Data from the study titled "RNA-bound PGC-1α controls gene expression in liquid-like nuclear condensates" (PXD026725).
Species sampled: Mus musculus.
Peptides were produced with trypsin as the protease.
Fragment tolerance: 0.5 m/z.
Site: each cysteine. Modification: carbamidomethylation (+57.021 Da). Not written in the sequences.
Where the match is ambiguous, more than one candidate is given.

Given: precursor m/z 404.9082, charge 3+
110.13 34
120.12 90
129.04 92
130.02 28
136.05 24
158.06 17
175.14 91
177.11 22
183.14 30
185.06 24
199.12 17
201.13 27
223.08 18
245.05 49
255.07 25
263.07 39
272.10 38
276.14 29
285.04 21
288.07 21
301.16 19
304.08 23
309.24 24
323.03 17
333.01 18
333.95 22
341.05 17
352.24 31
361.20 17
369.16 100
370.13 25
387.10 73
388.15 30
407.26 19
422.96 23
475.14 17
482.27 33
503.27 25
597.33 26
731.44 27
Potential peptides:
#1 KVGFALDLPPR (confident, 99%)
Monoisotopic mass: 1211.7026 Da | Mass error: +0.1 ppm | Share of listed intensity explained: 41% | Taxon: Mus musculus | Precursor neutral mass: 1211.703 Da
Identified fragments: 369.16 (y3), 175.14 (y1), 120.12 (imm. F), 272.10 (y2), 482.27 (y4), 731.44 (b7), 597.33 (y5), 370.13 (y3 iso1), 503.27 (b5), 185.06 (y3^2), 422.96 (b8^2), 285.04 (b3), 158.06 (y1-17)